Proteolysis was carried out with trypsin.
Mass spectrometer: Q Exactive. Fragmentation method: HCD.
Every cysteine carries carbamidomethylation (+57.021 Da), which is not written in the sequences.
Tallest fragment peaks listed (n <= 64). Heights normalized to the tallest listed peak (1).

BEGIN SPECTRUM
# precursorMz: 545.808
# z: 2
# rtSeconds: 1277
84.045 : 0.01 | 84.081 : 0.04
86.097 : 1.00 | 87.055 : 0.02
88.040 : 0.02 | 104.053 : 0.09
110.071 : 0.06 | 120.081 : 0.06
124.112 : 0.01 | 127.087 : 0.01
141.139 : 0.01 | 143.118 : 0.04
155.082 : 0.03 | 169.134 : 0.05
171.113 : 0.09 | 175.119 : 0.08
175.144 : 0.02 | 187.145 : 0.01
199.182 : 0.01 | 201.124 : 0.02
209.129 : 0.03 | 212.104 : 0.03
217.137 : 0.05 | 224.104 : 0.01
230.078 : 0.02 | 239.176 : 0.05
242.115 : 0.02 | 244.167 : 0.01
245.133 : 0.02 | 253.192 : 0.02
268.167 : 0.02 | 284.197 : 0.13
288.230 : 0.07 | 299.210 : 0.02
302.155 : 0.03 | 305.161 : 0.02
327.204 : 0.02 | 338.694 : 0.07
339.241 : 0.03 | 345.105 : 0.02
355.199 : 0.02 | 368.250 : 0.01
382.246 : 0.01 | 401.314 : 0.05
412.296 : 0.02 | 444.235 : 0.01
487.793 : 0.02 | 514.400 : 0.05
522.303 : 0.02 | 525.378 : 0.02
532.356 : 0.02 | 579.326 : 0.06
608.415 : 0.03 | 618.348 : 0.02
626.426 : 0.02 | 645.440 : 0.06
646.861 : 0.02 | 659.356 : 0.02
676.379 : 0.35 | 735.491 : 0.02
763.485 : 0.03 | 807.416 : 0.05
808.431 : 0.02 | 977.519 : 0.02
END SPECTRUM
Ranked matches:
- IGIMPGSIFR (prob. 99%)
Modifications: none
Theoretical neutral mass: 1089.6005 Da
Explained intensity: 69%
Peaks accounted for:
86.097,Imm-L/I
104.053,Imm-M
120.081,Imm-F
127.087,int(PG-CO)
143.118,a2
155.082,int(PG)
171.113,b2
175.119,y1
201.124,int(SI)
217.137,int(IM-CO)
224.104,int(PGS-H2O)
242.115,int(PGS)
245.133,int(IM)
284.197,b3
302.155,int(GIM)
305.161,y2-NH3
338.694,y6^2
355.199,int(PGSI)
522.303,y4
579.326,y5
659.356,y6-NH3
676.379,y6
807.416,y7
977.519,y9